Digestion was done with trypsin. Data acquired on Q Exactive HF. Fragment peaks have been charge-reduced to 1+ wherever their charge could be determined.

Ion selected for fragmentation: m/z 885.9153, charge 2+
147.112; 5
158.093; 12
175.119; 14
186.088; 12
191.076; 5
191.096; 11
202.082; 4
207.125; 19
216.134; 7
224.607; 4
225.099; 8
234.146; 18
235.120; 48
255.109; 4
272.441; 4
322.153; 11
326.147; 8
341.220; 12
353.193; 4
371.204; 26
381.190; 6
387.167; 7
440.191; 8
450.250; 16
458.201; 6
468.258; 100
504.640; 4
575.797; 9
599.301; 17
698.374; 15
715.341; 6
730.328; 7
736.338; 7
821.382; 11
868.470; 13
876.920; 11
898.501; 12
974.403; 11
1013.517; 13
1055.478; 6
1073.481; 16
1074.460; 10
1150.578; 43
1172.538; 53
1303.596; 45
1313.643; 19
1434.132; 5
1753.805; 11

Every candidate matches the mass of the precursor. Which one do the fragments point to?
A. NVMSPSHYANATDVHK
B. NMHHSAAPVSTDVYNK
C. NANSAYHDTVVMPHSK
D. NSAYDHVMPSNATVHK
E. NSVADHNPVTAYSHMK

The answer is NANSAYHDTVVMPHSK, option C. Number of matched b and y ions: 2 for A, 1 for B, 17 for C, 2 for D and 3 for E.

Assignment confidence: 99%
Ion assignments: 147.112: y1, 158.093: a2, 186.088: b2, 202.082: int NS, 207.125: int PH-CO, 216.134: y2-H2O, 225.099: int HS, 234.146: y2, 235.120: int PH, 322.153: int PHS, 353.193: y3-H2O, 371.204: y3, 387.167: b4, 440.191: b5-H2O, 450.250: y4-H2O, 458.201: b5, 468.258: y4, 575.797: y10^2, 599.301: y5, 698.374: y6, 876.920: p-H2O^2, 898.501: y8, 974.403: b9, 1013.517: y9, 1055.478: b10-H2O, 1073.481: b10, 1150.578: y10, 1172.538: b11, 1303.596: b12, 1313.643: y11